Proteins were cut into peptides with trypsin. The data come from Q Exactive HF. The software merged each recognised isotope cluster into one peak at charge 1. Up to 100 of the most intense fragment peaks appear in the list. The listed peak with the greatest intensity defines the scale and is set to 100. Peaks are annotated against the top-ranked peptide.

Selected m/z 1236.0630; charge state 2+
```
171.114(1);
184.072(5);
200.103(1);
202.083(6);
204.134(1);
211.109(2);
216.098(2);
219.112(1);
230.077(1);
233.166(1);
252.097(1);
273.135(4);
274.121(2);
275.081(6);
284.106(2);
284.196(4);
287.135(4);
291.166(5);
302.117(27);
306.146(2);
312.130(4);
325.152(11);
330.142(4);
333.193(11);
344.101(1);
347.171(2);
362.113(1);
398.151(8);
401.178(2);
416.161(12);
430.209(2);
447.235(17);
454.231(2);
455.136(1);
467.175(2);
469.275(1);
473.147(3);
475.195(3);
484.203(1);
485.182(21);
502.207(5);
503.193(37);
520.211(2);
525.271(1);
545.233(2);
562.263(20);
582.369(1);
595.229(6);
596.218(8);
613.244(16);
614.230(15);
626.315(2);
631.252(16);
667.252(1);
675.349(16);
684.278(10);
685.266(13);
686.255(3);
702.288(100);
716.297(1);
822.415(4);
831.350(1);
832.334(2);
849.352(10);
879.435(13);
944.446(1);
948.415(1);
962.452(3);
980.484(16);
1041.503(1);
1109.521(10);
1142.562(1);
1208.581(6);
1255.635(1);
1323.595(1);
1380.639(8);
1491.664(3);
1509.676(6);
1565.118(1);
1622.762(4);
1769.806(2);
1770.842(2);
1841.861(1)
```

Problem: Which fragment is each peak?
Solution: 333.193: y2, 447.235: y3, 562.263: y4, 675.349: y5, 822.415: y6, 879.435: y7, 980.484: y8, 1109.521: y9, 1208.581: y10, 1380.639: y12, 1509.676: y13, 1622.762: y14, 302.117: b2, 416.161: b3, 503.193: b4, 631.252: b5, 702.288: b6, 849.352: b7, 962.452: b8, 430.209: y3-NH3, 545.233: y4-NH3, 284.106: b2-H2O, 398.151: b3-H2O, 485.182: b4-H2O, 613.244: b5-H2O, 614.230: b5-NH3, 684.278: b6-H2O, 685.266: b6-NH3, 831.350: b7-H2O, 832.334: b7-NH3, 274.121: a2, 475.195: a4, 184.072: internal NS-H2O, 200.103: internal QA, 202.083: internal NS, 216.098: internal SQ, 219.112: internal AF, 230.077: internal DN, 275.081: internal C(+57.02)N, 287.135: internal SQA, 306.146: internal TGF, 312.130: internal NSQ-H2O, 330.142: internal NSQ, 344.101: internal C(+57.02)NS-H2O, 347.171: internal QAF, 362.113: internal C(+57.02)NS, 401.178: internal NSQA

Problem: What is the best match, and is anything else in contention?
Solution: (+27.99)-LC(+57.02)NSQAFIEGDVETGFIDNWK [90%]

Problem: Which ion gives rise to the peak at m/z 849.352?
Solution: Ion b7 is the peak at m/z 849.352: the first 7 residues (LCNSQAF), charge 1+.